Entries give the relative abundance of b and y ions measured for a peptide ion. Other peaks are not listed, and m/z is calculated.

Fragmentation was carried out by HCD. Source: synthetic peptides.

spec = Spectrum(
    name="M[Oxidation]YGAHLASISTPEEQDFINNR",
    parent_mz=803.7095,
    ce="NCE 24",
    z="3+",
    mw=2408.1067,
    ms2={
    175.119: (20, "y1"),
    289.162: (50, "y2"),
    311.106: (20, "b2"),
    403.205: (200, "y3"),
    424.192: (40, "b8^2"),
    453.725: (10, "y7^2"),
    480.734: (40, "b9^2"),
    516.289: (130, "y4"),
    524.250: (40, "b10^2"),
    574.774: (20, "b11^2"),
    576.224: (20, "b5"),
    631.294: (999, "y10^2"),
    663.357: (150, "y5"),
    681.818: (120, "y11^2"),
    689.308: (30, "b6"),
    752.343: (20, "b14^2"),
    760.345: (80, "b7"),
    778.384: (200, "y6"),
    816.372: (10, "b15^2"),
    847.377: (90, "b8"),
    873.886: (40, "b16^2"),
    906.443: (170, "y7"),
    947.420: (20, "b17^2"),
    960.461: (130, "b9"),
    1035.485: (130, "y8"),
    1047.493: (90, "b10"),
    1131.543: (120, "y20^2"),
    1148.541: (210, "b11"),
    1164.528: (60, "y9"),
    1261.581: (330, "y10"),
    1362.628: (10, "y11"),
    1374.636: (20, "b13"),
    1449.661: (10, "y12"),
    1503.678: (10, "b14")
}
)

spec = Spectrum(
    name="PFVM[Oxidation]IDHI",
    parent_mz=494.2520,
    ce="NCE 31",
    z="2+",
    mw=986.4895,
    ms2={
    132.102: (270, "y1"),
    245.128: (999, "b2"),
    269.161: (649, "y2"),
    344.197: (200, "b3"),
    372.191: (90, "y6^2"),
    384.188: (360, "y3"),
    428.705: (130, "b7^2"),
    491.232: (170, "b4"),
    497.272: (190, "y4"),
    644.307: (480, "y5"),
    719.343: (340, "b6"),
    743.376: (709, "y6"),
    890.444: (559, "y7")
}
)

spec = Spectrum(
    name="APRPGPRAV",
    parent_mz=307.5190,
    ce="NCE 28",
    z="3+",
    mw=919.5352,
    ms2={
    298.679: (60, "y6^2"),
    345.224: (10, "y3"),
    366.717: (20, "b7^2"),
    376.730: (140, "y7^2"),
    425.256: (999, "y8^2"),
    442.277: (50, "y4"),
    479.272: (10, "b5"),
    499.299: (60, "y5"),
    596.352: (280, "y6")
}
)

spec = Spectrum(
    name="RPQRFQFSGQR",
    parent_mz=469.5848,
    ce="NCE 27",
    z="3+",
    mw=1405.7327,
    ms2={
    175.119: (280, "y1"),
    254.161: (60, "b2"),
    269.664: (70, "b4^2"),
    303.178: (20, "y2"),
    343.198: (50, "b5^2"),
    360.199: (90, "y3"),
    382.220: (30, "b3"),
    407.228: (60, "b6^2"),
    447.231: (250, "y4"),
    480.762: (50, "b7^2"),
    524.278: (100, "b8^2"),
    552.789: (200, "b9^2"),
    577.297: (40, "y9^2"),
    594.299: (230, "y5"),
    616.818: (440, "b10^2"),
    625.823: (999, "y10^2"),
    685.389: (40, "b5"),
    722.358: (50, "y6"),
    869.426: (50, "y7")
}
)

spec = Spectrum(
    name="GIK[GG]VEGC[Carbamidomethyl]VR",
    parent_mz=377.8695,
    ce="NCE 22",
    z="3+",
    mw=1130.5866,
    ms2={
    171.113: (110, "b2"),
    175.119: (180, "y1"),
    207.129: (60, "b3^2"),
    217.613: (30, "y3^2"),
    246.123: (30, "y4^2"),
    274.187: (120, "y2"),
    321.184: (50, "b5^2"),
    360.179: (80, "y6^2"),
    413.251: (400, "b3"),
    434.218: (100, "y3"),
    481.248: (649, "y7^2"),
    491.239: (999, "y4"),
    512.319: (100, "b4"),
    620.282: (669, "y5"),
    719.350: (160, "y6")
}
)

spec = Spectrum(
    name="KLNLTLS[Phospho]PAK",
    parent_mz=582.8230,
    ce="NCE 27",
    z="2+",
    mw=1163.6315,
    ms2={
    147.113: (566, "y1"),
    218.150: (132, "y2"),
    242.186: (302, "b2"),
    315.203: (999, "y3"),
    356.229: (132, "b3"),
    469.313: (207, "b4"),
    482.201: (207, "y4"),
    570.361: (113, "b5"),
    595.285: (75, "y5"),
    683.445: (151, "b6"),
    696.333: (377, "y6"),
    809.417: (226, "y7"),
    923.460: (811, "y8"),
    1018.533: (226, "b9"),
    1036.544: (622, "y9")
}
)

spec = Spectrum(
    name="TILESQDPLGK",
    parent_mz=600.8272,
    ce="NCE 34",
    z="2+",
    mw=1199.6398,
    ms2={
    147.113: (20, "y1"),
    204.134: (210, "y2"),
    215.139: (799, "b2"),
    317.218: (50, "y3"),
    328.223: (80, "b3"),
    414.271: (999, "y4"),
    457.266: (20, "b4"),
    529.298: (150, "y5"),
    657.357: (50, "y6"),
    744.389: (500, "y7"),
    873.431: (370, "y8"),
    986.515: (729, "y9")
}
)

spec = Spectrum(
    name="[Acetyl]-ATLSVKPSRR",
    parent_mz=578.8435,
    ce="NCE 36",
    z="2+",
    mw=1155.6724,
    ms2={
    175.119: (999, "y1"),
    215.103: (589, "b2"),
    322.204: (130, "y5^2"),
    328.187: (340, "b3"),
    331.220: (20, "y2"),
    371.738: (100, "y6^2"),
    415.219: (110, "b4"),
    415.254: (130, "y7^2"),
    418.252: (20, "y3"),
    471.796: (160, "y8^2"),
    491.788: (20, "b9^2"),
    515.305: (440, "y4"),
    522.320: (140, "y9^2"),
    643.400: (180, "y5"),
    739.435: (20, "b7"),
    742.468: (110, "y6"),
    829.500: (210, "y7"),
    942.584: (30, "y8"),
    982.568: (160, "b9")
}
)